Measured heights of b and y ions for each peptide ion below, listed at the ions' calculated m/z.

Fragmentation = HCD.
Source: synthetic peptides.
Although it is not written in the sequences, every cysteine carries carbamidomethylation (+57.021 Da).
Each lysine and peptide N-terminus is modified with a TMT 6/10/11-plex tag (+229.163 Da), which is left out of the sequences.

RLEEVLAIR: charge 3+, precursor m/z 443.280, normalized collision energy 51
175.119; 100 (y1)
193.639; 29 (b1++)
250.181; 3 (b2++)
288.203; 10 (y2)
314.703; 40 (b3++)
359.240; 26 (y3)
379.224; 64 (b4++)
386.271; 10 (b1)
428.758; 9 (b5++)
472.324; 21 (y4)
499.355; 2 (b2)
571.393; 7 (y5)
628.398; 13 (b3)
757.441; 32 (b4)
829.478; 4 (y7)
856.509; 6 (b5)
942.562; 3 (y8)
969.593; 2 (b6)

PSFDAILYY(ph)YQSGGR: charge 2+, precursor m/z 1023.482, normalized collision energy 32
175.119; 21 (y1)
232.140; 8 (y2)
289.162; 12 (y3)
376.194; 15 (y4)
414.255; 26 (b2)
504.252; 9 (y5)
561.323; 12 (b3)
667.316; 10 (y6)
676.350; 100 (b4)
747.387; 28 (b5)
860.472; 43 (b6)
910.345; 12 (y7)
973.556; 35 (b7)
1073.409; 17 (y8)
1136.619; 13 (b8)
1186.493; 16 (y9)
1299.577; 10 (y10)
1370.614; 39 (y11)
1379.649; 8 (b9)
1542.712; 5 (b10)
1670.771; 8 (b11)
1871.845; 8 (b14)

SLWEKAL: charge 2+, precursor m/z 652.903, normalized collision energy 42
317.202; 100 (b1)
430.286; 92 (b2)
551.837; 33 (b5++)
560.397; 54 (y3)
587.355; 14 (b6++)
616.366; 53 (b3)
689.440; 40 (y4)
745.408; 63 (b4)
875.519; 40 (y5)
988.603; 23 (y6)

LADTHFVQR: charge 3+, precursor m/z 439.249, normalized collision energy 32
175.119; 15 (y1)
303.178; 8 (y2)
343.254; 7 (b1)
343.690; 29 (y5++)
384.216; 18 (b5++)
394.214; 23 (y6++)
402.246; 37 (y3)
414.291; 9 (b2)
457.750; 5 (b6++)
487.246; 2 (y8++)
507.285; 2 (b7++)
529.318; 85 (b3)
549.314; 100 (y4)
630.366; 43 (b4)
686.373; 7 (y5)
767.425; 4 (b5)
787.421; 2 (y6)
902.448; 1 (y7)
973.485; 2 (y8)

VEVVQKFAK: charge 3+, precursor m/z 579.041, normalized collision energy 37
329.239; 67 (b1)
376.276; 50 (y1)
447.313; 50 (y2)
458.281; 83 (b2)
476.323; 33 (y4++)
540.352; 50 (y5++)
557.350; 67 (b3)
571.371; 50 (b6++)
589.887; 50 (y6++)
594.381; 67 (y3)
639.421; 50 (y7++)
644.905; 33 (b7++)
656.418; 33 (b4)
680.424; 33 (b8++)
703.942; 100 (y8++)
784.477; 17 (b5)

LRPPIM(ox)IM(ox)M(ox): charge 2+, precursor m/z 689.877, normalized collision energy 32
166.053; 59 (y1)
313.089; 82 (y2)
343.254; 33 (b1)
403.776; 24 (b5++)
426.173; 16 (y3)
477.294; 75 (b6++)
499.355; 100 (b2)
533.836; 82 (b7++)
573.208; 8 (y4)
607.354; 80 (b8++)
806.545; 51 (b5)
880.398; 18 (y7)
953.580; 45 (b6)
1036.499; 10 (y8)
1066.664; 27 (b7)

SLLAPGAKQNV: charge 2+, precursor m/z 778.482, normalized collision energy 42
317.202; 81 (b1)
360.188; 1 (y3)
430.286; 100 (b2)
471.782; 3 (y7++)
543.370; 87 (b3)
598.892; 6 (b8++)
614.407; 51 (b4)
662.921; 3 (b9++)
717.446; 10 (y4)
719.943; 2 (b10++)
768.482; 5 (b6)
788.483; 6 (y5)
839.519; 4 (b7)
845.504; 7 (y6)
942.557; 45 (y7)
1013.594; 12 (y8)
1126.678; 3 (y9)
1239.762; 2 (y10)

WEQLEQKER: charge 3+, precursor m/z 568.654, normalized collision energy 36
175.119; 100 (y1)
304.162; 8 (y2)
331.213; 6 (y3++)
395.243; 59 (y4++)
416.250; 28 (b1)
459.764; 6 (y5++)
516.306; 10 (y6++)
545.292; 68 (b2)
580.335; 34 (y7++)
644.857; 39 (y8++)
661.419; 5 (y3)
673.351; 85 (b3)
700.901; 24 (b7++)
765.422; 93 (b8++)
786.435; 36 (b4)
915.477; 40 (b5)
918.521; 17 (y5)
1031.605; 8 (y6)
1043.536; 6 (b6)
1159.663; 7 (y7)
1288.706; 9 (y8)